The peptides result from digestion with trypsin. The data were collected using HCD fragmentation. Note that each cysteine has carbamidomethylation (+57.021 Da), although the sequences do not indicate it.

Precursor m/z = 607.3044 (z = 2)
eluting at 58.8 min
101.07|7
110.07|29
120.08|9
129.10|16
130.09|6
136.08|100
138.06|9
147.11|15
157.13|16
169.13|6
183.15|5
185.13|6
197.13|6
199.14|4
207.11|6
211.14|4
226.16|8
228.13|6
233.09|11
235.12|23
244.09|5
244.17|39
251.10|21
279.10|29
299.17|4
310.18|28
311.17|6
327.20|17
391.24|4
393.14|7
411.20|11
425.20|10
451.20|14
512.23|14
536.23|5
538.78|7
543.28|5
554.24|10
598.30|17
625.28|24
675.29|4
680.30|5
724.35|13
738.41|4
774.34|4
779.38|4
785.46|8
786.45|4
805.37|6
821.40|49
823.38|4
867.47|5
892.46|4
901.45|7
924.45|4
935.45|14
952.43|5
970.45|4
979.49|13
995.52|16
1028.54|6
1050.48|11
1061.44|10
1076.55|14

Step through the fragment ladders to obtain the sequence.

For the precursor at m/z 607.3044 in charge state 2+, the neutral mass is 1212.594 Da.

Reading the y ions from the C-terminus, with water plus a proton (19.018) as the start:
y1 147.11: +128.09 = K
y2 244.17: +97.06 = P
y(n) 680.30: +436.13 = residues left unassigned
y(n) 779.38: +99.08 = V
y(n) 892.46: +113.08 = L/I
y(n) 979.49: +87.03 = S
y(n) 1076.55: +97.06 = P
From: last y ion; to: whole peptide (MH+); difference: 137.05 = H

In the b series, reading runs from the N-terminus and begins at a proton (1.007):
b2 235.12: +234.11 = a mass that would fit A + Y, or F + S, or H + P
b(n) 823.38: +588.26 = residues left unassigned
b(n) 970.45: +147.07 = F
Last b -> MH+ - H2O (whole peptide): 225.14 = a mass that would fit K + P

Across the two ladders, b 823.38 to the complement of y 680.30: 289.07 = a mass that would fit C(+57.02) + E

These singly charged ions give only part of the sequence: HPSLV[289.07]FPK. Each L may be isoleucine.

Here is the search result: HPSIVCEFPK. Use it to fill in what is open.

C[Carbamidomethyl]E accounts for the 289.07 gap (calc. 289.073).
The whole peptide comes to 1212.596 Da, against 1212.594 measured.

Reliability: very high, 99%
Ions assigned:
110.07  H immonium
120.08  F immonium
129.10  y1-H2O
130.09  y1-NH3
147.11  y1
226.16  y2-H2O
235.12  b2
244.17  y2
538.78  y9(2+)
598.30  prec-H2O(2+)
680.30  y5
779.38  y6
805.37  b7-H2O
823.38  b7
892.46  y7
952.43  b8-H2O
970.45  b8
979.49  y8
1076.55  y9
Likely also present: YDNPVAEDYK/2 at m/z 607.27, with b2 279.10, y2 310.18, b3 393.14, y3 425.20, y4 554.24, y5 625.28, y6 724.35, y7 821.40, y8 935.45, y9 1050.48